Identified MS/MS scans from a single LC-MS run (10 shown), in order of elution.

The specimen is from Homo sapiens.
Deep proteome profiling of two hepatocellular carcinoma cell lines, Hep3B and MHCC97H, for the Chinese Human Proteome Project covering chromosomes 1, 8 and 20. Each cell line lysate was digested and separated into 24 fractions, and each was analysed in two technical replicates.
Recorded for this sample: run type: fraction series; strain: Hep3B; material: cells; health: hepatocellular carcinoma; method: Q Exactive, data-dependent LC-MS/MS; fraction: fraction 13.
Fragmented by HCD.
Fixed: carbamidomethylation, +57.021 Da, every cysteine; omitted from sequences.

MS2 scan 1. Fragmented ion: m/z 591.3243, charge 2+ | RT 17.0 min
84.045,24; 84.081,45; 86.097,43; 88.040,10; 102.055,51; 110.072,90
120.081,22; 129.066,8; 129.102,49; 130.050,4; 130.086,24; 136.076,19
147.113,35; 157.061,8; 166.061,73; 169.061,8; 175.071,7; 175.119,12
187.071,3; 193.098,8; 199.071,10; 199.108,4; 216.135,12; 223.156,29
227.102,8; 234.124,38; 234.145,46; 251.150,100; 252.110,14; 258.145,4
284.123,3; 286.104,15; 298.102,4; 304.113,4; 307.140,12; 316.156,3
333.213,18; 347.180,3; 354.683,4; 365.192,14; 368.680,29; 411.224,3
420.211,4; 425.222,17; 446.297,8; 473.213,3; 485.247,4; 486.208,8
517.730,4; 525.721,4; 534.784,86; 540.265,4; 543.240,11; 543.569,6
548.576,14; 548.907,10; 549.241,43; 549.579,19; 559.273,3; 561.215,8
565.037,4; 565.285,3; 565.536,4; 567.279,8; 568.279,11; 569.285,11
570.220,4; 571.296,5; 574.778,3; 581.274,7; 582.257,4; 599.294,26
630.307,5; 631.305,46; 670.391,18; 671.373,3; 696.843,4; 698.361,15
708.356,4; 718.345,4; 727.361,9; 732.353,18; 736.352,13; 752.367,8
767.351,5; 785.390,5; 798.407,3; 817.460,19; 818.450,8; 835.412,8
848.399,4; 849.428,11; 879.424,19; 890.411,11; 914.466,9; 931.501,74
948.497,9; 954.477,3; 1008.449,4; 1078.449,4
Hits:
1. IHNFSHLVSK	0.99
PTMs: none
Molecular formula: C54H84N16O14
Protein match: Large subunit GTPase 1 homolog (LSG1, Q9H089)
Location: 357-366
Marked peaks: y1 = 147.113 | y2 = 234.145 | y3 = 333.213 | y4 = 446.297 | y6 = 670.391 | y7 = 817.460 | y8 = 931.501 | y9 2+ = 534.784 | b2 = 251.150 | b3 = 365.192 | b5 = 599.294 | b6 = 736.352 | b6 2+ = 368.680 | b7 2+ = 425.222 | b8 = 948.497 | y1-H2O = 129.102 | y1-NH3 = 130.086 | y2-H2O = 216.135 | y8-NH3 = 914.466 | b3-H2O = 347.180 | b6-H2O = 718.345 | a2 = 223.156 | a5 = 571.296 | a6 = 708.356 | int HN = 252.110 | int FSHL = 485.247 | int HNFS = 486.208 | imm. K-NH3 = 84.081 | imm. L/I = 86.097 | imm. H = 110.072 | imm. F = 120.081

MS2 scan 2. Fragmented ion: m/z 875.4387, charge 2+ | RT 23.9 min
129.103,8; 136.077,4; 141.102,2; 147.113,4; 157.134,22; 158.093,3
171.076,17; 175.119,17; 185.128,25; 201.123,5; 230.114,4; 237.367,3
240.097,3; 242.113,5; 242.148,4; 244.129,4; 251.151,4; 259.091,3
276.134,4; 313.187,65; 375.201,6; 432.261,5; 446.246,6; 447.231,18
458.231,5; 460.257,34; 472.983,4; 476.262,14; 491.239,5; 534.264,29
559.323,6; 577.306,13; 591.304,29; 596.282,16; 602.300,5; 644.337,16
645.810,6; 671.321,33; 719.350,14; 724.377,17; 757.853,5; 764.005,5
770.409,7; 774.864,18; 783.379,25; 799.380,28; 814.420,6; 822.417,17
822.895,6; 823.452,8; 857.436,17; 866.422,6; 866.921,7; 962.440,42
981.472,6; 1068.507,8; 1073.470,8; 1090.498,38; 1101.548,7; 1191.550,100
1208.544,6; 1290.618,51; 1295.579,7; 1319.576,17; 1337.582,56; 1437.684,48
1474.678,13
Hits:
1. AIQFVTQYQHSSGQR	0.99
PTMs: none
Molecular formula: C76H116N24O24
Protein match: Protein transport protein Sec23A (SEC23A, Q15436)
Location: 478-492
Marked peaks: y1 = 175.119 | y4 = 447.231 | y5 = 534.264 | y6 = 671.321 | y7 = 799.380 | y8 = 962.440 | y9 = 1090.498 | y10 = 1191.550 | y10 2+ = 596.282 | y11 = 1290.618 | y11 2+ = 645.810 | y12 = 1437.684 | y12 2+ = 719.350 | y13 2+ = 783.379 | b2 = 185.128 | b3 = 313.187 | b4 = 460.257 | b5 = 559.323 | y1-NH3 = 158.093 | y9-NH3 = 1073.470 | y13-NH3 2+ = 774.864 | b7-H2O = 770.409 | a2 = 157.134 | a4 = 432.261 | p-H2O 2+ = 866.422 | p-NH3 2+ = 866.921 | int VT = 201.123 | int TQ = 230.114 | int IQ = 242.148 | int QF = 276.134 | int QFV = 375.201 | imm. Y = 136.077

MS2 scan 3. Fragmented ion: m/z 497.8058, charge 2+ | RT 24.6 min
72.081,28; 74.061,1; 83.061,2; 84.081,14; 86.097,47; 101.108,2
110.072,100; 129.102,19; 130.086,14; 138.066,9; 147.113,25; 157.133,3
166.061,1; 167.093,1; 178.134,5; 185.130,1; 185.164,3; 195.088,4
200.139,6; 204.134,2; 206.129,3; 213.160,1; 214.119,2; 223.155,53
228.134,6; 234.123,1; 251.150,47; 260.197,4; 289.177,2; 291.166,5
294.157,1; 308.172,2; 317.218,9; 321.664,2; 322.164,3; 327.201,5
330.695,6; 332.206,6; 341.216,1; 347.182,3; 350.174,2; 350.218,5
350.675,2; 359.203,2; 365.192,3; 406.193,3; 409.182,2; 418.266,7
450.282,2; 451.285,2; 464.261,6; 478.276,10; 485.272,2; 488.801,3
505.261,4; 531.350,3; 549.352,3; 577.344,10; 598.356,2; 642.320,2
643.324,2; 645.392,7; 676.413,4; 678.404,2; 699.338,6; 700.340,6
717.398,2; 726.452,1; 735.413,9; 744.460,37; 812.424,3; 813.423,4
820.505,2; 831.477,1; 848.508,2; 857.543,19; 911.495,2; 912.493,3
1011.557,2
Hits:
1. HLVNLTGLK	0.99
PTMs: none
Molecular formula: C45H79N13O12
Protein match: DNA-directed RNA polymerase, mitochondrial (POLRMT, O00411)
Location: 844-852
Marked peaks: y1 = 147.113 | y2 = 260.197 | y3 = 317.218 | y4 = 418.266 | y5 = 531.350 | y6 = 645.392 | y7 = 744.460 | y8 = 857.543 | b2 = 251.150 | b3 = 350.218 | b4 = 464.261 | b5 = 577.344 | b5 2+ = 289.177 | b7 = 735.413 | y1-H2O = 129.102 | y1-NH3 = 130.086 | y7-H2O = 726.452 | b3-H2O = 332.206 | b6-H2O 2+ = 330.695 | b7-H2O = 717.398 | b7-H2O 2+ = 359.203 | b8-NH3 = 831.477 | a2 = 223.155 | a5 = 549.352 | p-H2O 2+ = 488.801 | int LV-CO = 185.164 | int NL-CO = 200.139 | int LV = 213.160 | int VN = 214.119 | int NL = 228.134 | int LVN = 327.201 | imm. V = 72.081 | imm. T = 74.061 | imm. K-NH3 = 84.081 | imm. L/I = 86.097 | imm. K = 101.108 | imm. H = 110.072

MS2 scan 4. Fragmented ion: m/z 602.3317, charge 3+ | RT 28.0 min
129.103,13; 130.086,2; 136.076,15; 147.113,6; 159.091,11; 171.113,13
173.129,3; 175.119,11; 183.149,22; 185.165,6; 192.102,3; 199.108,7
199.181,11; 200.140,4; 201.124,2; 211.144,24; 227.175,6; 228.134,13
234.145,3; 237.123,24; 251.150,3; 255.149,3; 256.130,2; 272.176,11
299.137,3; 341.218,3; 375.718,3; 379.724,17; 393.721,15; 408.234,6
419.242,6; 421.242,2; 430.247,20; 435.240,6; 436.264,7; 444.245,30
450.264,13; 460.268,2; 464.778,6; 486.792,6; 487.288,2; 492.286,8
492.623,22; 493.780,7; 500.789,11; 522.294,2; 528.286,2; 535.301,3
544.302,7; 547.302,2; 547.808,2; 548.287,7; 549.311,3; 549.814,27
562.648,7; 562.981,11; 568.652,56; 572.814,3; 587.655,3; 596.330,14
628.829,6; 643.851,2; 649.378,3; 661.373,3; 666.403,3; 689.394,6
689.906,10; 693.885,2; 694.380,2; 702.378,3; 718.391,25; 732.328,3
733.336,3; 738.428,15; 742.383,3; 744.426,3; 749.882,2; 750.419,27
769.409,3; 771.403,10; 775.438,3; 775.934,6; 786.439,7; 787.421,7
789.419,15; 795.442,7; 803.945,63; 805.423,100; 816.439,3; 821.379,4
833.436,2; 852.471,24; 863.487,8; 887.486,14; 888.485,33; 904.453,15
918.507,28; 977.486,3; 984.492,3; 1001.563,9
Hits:
1. TPGLRPQHLSGLEMIR	0.99
PTMs: none
Molecular formula: C78H133N25O22S
Protein match: RNA 3'-terminal phosphate cyclase (RTCA, O00442)
Location: 45-60
Marked peaks: y1 = 175.119 | y3 = 419.242 | y4 = 548.287 | y5 = 661.373 | y6 = 718.391 | y7 = 805.423 | y8 = 918.507 | y9 2+ = 528.286 | y13 2+ = 775.438 | y14 2+ = 803.945 | y15 2+ = 852.471 | y15 3+ = 568.652 | b2 = 199.108 | b3 = 256.130 | b7 = 750.419 | b7 2+ = 375.718 | b8 = 887.486 | b8 2+ = 444.245 | b9 2+ = 500.789 | b10 2+ = 544.302 | b11 2+ = 572.814 | b13 2+ = 693.885 | y7-H2O = 787.421 | y14-NH3 2+ = 795.442 | b8-H2O 2+ = 435.240 | b10-H2O 2+ = 535.301 | a2 = 171.113 | a3 = 228.134 | p-H2O 3+ = 596.330 | int LS-CO = 173.129 | int LS = 201.124 | int HL = 251.150 | int PGLRPQ = 649.378 | b13 2+ iso1 = 694.380

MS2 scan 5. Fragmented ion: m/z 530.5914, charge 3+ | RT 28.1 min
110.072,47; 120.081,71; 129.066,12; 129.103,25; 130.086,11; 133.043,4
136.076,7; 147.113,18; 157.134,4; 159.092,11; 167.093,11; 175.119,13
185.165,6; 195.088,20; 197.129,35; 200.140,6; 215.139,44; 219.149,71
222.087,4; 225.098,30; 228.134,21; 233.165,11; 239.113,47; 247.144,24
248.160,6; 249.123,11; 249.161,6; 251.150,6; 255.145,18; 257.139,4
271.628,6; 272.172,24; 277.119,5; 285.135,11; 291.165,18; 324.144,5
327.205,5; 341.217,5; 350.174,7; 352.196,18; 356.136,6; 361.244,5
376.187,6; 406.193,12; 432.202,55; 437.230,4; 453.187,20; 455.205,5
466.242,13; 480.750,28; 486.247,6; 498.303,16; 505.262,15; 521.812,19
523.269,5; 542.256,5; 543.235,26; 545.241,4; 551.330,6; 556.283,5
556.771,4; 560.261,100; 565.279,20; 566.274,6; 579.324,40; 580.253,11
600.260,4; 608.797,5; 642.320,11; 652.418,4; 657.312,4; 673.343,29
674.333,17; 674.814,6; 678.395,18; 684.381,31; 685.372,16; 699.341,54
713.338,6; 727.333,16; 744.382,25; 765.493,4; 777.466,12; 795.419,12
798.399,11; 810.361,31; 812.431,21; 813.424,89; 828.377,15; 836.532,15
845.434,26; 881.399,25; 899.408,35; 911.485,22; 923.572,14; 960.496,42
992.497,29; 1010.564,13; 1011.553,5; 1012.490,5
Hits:
1. EIMSHFTALQCPR	0.99
PTMs: only the fixed ones
Molecular formula: C68H108N20O20S2
Protein match: Caspase-10 (CASP10, Q92851)
Location: 376-388
Marked peaks: y1 = 175.119 | y2 = 272.172 | y3 = 432.202 | y4 = 560.261 | y5 = 673.343 | y6 = 744.382 | y7 = 845.434 | y8 = 992.497 | y9 2+ = 565.279 | y10 2+ = 608.797 | y2-NH3 = 255.145 | y4-NH3 = 543.235 | y9-H2O 2+ = 556.283 | y9-NH3 2+ = 556.771 | b5-H2O = 580.253 | b7-H2O = 828.377 | b8-H2O = 899.408 | b9-H2O = 1012.490 | a2 = 215.139 | int MSH = 356.136 | imm. H = 110.072 | imm. F = 120.081 | imm. C(cam) = 133.043

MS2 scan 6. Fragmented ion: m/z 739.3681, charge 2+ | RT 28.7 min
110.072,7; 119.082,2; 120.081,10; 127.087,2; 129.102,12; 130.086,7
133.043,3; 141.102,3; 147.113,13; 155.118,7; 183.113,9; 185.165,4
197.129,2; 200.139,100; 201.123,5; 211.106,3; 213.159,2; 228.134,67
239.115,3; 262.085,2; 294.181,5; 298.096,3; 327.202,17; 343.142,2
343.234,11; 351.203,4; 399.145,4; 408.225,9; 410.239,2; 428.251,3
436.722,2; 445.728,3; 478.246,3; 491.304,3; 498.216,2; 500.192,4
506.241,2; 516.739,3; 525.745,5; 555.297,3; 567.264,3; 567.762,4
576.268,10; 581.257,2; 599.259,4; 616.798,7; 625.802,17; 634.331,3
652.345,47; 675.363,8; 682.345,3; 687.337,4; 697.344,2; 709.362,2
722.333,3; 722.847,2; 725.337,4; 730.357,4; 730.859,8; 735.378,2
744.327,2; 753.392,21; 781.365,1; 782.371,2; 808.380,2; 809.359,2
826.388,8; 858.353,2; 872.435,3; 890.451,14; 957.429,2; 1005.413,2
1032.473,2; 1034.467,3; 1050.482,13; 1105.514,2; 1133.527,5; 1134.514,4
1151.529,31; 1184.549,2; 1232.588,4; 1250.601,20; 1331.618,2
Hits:
1. NIVTCHTPFGGFK	0.99
PTMs: only the fixed ones
Molecular formula: C67H100N18O18S
Protein match: Aldehyde dehydrogenase X, mitochondrial (ALDH1B1, P30837)
Location: 474-486
Marked peaks: y1 = 147.113 | y2 = 294.181 | y3 = 351.203 | y4 = 408.225 | y5 = 555.297 | y6 = 652.345 | y7 = 753.392 | y8 = 890.451 | y8 2+ = 445.728 | y9 = 1050.482 | y9 2+ = 525.745 | y10 = 1151.529 | y10 2+ = 576.268 | y11 = 1250.601 | y11 2+ = 625.802 | y12 2+ = 682.345 | b2 = 228.134 | b3 = 327.202 | b4 = 428.251 | b6 = 725.337 | b7 = 826.388 | b11 = 1184.549 | b12 = 1331.618 | y1-H2O = 129.102 | y1-NH3 = 130.086 | y7-H2O = 735.378 | y8-H2O = 872.435 | y8-H2O 2+ = 436.722 | y9-H2O = 1032.473 | y9-H2O 2+ = 516.739 | y10-H2O = 1133.527 | y10-H2O 2+ = 567.264 | y11-H2O = 1232.588 | y11-H2O 2+ = 616.798 | b2-NH3 = 211.106 | b4-H2O = 410.239 | b7-H2O = 808.380 | b7-NH3 = 809.359 | a2 = 200.139 | a6 = 697.344 | p-H2O 2+ = 730.357 | p-NH3 2+ = 730.859 | int VT-H2O = 183.113 | int IV-CO = 185.165 | int VT = 201.123 | int IV = 213.159 | int HT = 239.115 | int TC = 262.085 | int CH = 298.096 | int TCH = 399.145 | int VTCH = 498.216 | int TCHT = 500.192 | int PFGGF = 506.241 | imm. H = 110.072 | imm. F = 120.081 | imm. C(cam) = 133.043 | y10-H2O 2+ iso1 = 567.762

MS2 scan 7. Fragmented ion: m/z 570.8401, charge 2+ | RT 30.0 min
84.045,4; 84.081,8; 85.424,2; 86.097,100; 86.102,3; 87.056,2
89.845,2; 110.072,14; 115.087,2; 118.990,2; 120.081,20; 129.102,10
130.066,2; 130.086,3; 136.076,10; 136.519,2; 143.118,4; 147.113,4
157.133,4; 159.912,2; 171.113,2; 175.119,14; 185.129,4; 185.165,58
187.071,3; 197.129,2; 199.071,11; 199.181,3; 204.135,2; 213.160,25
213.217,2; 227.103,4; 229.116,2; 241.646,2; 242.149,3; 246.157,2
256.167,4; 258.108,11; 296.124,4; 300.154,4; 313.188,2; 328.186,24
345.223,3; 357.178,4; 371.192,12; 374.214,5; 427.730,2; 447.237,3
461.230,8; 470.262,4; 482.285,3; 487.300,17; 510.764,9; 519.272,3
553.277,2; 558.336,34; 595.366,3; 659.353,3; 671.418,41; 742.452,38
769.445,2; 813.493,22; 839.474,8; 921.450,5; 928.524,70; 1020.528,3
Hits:
1. VLDAALALQAR	0.99
PTMs: none
Molecular formula: C50H89N15O15
Protein match: Alpha-1,3/1,6-mannosyltransferase ALG2 (ALG2, Q9H553)
Location: 33-43
Marked peaks: y1 = 175.119 | y2 = 246.157 | y3 = 374.214 | y4 = 487.300 | y5 = 558.336 | y6 = 671.418 | y7 = 742.452 | y8 = 813.493 | y9 = 928.524 | b2 = 213.160 | b3 = 328.186 | b5 = 470.262 | a2 = 185.165 | int AL-CO = 157.133 | int AL = 185.129 | int DA = 187.071 | int LD = 229.116 | int LQ = 242.149 | int AAL = 256.167 | int DAA = 258.108 | int LDA = 300.154 | int ALQ = 313.188 | int LDAA = 371.192 | imm. Q-NH3 = 84.045 | imm. L/I = 86.097

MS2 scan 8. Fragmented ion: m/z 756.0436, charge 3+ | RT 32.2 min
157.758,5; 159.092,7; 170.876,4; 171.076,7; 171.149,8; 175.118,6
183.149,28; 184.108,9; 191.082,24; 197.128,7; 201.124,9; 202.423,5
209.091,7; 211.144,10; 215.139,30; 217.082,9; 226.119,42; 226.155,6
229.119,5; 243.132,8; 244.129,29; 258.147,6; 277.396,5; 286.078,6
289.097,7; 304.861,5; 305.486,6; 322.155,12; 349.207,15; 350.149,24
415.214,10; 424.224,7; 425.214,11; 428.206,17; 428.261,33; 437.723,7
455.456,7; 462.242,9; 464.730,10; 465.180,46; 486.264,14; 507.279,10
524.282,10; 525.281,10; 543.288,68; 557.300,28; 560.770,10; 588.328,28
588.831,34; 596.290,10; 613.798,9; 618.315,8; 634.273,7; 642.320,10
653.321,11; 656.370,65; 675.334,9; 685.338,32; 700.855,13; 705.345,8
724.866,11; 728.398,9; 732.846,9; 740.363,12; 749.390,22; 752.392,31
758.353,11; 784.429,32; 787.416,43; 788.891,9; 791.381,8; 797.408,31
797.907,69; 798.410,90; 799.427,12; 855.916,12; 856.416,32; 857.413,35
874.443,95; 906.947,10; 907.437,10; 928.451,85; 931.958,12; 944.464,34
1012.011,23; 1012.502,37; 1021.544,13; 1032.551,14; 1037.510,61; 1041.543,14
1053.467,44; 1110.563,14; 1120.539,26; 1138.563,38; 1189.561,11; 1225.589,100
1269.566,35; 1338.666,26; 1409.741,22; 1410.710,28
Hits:
1. DKPIGCSVAISTYSMLGHTTK	0.99
PTMs: only the fixed ones
Molecular formula: C97H160N26O32S2
Protein match: General transcription and DNA repair factor IIH helicase/translocase subunit XPB (ERCC3, P19447)
Location: 398-418
Marked peaks: y3 = 349.207 | y4 = 486.264 | y5 = 543.288 | y6 = 656.370 | y7 = 787.416 | y8 = 874.443 | y8 2+ = 437.723 | y9 = 1037.510 | y10 = 1138.563 | y11 = 1225.589 | y12 = 1338.666 | y13 2+ = 705.345 | y15 2+ = 798.410 | y17 2+ = 906.947 | y19 2+ = 1012.011 | b2 = 244.129 | b7 = 758.353 | b8 = 857.413 | b9 = 928.451 | b9 2+ = 464.730 | b10 = 1041.543 | b14 2+ = 740.363 | y5-H2O = 525.281 | y10-H2O = 1120.539 | y10-H2O 2+ = 560.770 | b2-H2O = 226.119 | b11-H2O = 1110.563 | int PI-CO = 183.149 | int IS = 201.124 | int PI = 211.144 | int KP = 226.155 | int SVA = 258.147

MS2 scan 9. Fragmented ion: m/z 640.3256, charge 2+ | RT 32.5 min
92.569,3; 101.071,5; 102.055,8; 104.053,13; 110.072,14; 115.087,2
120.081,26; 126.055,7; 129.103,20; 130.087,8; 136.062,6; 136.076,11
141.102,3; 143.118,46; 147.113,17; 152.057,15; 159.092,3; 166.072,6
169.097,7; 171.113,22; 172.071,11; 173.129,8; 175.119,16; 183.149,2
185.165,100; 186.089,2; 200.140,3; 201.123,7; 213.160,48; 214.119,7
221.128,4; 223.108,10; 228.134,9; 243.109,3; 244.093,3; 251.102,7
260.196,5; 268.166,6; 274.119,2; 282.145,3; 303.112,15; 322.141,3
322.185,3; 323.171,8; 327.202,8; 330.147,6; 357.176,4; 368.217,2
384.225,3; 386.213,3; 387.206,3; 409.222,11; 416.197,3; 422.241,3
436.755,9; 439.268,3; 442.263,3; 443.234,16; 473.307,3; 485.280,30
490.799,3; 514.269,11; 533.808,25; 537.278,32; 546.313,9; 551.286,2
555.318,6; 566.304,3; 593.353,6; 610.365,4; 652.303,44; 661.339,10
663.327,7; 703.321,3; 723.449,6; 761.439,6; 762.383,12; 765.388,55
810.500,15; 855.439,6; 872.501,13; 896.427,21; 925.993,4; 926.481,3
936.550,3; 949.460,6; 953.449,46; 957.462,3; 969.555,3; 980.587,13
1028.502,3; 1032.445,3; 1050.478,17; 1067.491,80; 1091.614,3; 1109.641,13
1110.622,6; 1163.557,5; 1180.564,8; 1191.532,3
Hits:
1. VLNGMLDQSFR	0.99
PTMs: none
Molecular formula: C55H90N16O17S
Protein match: DNA-dependent protein kinase catalytic subunit (PRKDC, P78527)
Location: 1596-1606
Marked peaks: y1 = 175.119 | y2 = 322.185 | y3 = 409.222 | y4 = 537.278 | y5 = 652.303 | y6 = 765.388 | y7 = 896.427 | y8 = 953.449 | y9 = 1067.491 | y10 = 1180.564 | b2 = 213.160 | b3 = 327.202 | b4 = 384.225 | y10-NH3 = 1163.557 | a2 = 185.165 | int NG = 172.071 | int LN-CO = 200.140 | int LN = 228.134 | int DQ = 244.093 | int NGM = 303.112 | int LNGM = 416.197 | imm. Q = 101.071 | imm. M = 104.053 | imm. F = 120.081
Probably mixed in: GIEGLSLHNVLK/2 at m/z 640.37, with y1 = 147.113 | b2 = 171.113 | y2 = 260.196 | b4 = 357.176 | y4 = 473.307 | y5 = 610.365 | y6 = 723.449 | y9 = 980.587

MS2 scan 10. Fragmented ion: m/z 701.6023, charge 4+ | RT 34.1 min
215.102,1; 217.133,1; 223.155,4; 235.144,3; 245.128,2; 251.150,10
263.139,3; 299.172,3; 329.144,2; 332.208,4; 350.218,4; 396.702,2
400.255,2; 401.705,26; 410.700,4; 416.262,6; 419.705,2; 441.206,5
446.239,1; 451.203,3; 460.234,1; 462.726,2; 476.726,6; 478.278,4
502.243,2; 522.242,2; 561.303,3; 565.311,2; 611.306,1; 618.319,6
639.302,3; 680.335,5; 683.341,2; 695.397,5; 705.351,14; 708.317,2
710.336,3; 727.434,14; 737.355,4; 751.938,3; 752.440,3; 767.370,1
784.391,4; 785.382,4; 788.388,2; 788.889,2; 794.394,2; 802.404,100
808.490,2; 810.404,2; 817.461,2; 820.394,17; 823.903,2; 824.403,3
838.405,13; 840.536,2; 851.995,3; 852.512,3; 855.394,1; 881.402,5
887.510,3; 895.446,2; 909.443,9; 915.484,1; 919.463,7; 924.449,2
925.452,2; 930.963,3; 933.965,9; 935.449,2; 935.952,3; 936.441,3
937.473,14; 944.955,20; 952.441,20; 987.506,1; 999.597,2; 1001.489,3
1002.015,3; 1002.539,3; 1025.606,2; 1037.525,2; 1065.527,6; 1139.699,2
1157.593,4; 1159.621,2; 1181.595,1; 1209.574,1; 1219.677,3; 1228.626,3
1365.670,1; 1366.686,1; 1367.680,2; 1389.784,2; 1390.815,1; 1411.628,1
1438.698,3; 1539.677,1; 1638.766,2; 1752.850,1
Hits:
1. HLVQSDGTVPFWAHAGNAIPSSDQIR	0.99
PTMs: none
Molecular formula: C124H187N37O38
Protein match: Protein ERGIC-53 (LMAN1, P49257)
Location: 56-81
Marked peaks: y3 = 416.262 | y5 = 618.319 | y6 = 705.351 | y7 = 802.404 | y7 2+ = 401.705 | y8 = 915.484 | y11 = 1157.593 | y12 = 1228.626 | y13 = 1365.670 | y13 2+ = 683.341 | y17 2+ = 933.965 | b2 = 251.150 | b3 = 350.218 | b4 = 478.278 | b5 = 565.311 | b6 = 680.335 | b7 = 737.355 | b8 = 838.405 | b8 2+ = 419.705 | b9 = 937.473 | b11 = 1181.595 | b12 = 1367.680 | b13 = 1438.698 | b14 2+ = 788.388 | b15 2+ = 823.903 | b17 2+ = 909.443 | b18 2+ = 944.955 | b19 2+ = 1001.489 | y7-H2O = 784.391 | y7-NH3 = 785.382 | y16-NH3 = 1752.850 | y17-NH3 2+ = 925.452 | b3-H2O = 332.208 | b8-H2O = 820.394 | b8-H2O 2+ = 410.700 | b9-H2O = 919.463 | b9-H2O 2+ = 460.234 | b18-H2O 2+ = 935.952 | b18-NH3 2+ = 936.441 | a2 = 223.155 | a8 = 810.404 | int PF-CO = 217.133 | int PF = 245.128 | int NAI = 299.172 | int PFWA = 502.243 | int PFWAH = 639.302 | int PFWAHA = 710.336 | b14 2+ iso1 = 788.889 | b15 2+ iso1 = 824.403